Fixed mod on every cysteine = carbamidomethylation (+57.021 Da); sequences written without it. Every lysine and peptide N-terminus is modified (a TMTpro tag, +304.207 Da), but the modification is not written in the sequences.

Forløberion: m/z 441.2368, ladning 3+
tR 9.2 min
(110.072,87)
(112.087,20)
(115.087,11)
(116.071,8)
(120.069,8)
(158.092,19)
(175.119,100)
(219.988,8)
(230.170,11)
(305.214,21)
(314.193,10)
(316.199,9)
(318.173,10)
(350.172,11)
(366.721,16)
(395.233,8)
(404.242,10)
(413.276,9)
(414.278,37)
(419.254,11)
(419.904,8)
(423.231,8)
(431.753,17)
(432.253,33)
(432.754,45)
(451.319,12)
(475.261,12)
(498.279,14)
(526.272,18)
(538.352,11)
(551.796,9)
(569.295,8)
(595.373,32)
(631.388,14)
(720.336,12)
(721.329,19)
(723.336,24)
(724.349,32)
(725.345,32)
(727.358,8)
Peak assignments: no assignments
Sequence: no peptide assigned

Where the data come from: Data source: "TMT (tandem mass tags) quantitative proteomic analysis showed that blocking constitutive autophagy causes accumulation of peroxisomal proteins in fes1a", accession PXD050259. Species: Arabidopsis thaliana. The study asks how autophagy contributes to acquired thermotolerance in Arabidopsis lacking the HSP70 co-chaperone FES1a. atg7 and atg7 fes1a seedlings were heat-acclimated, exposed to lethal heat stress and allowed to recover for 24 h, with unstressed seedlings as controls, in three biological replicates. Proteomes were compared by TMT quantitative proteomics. The sample: material: seedlings; medium: MS solid medium. The digestion used trypsin. Fragmentation was carried out by HCD, with Q Exactive HF as the instrument.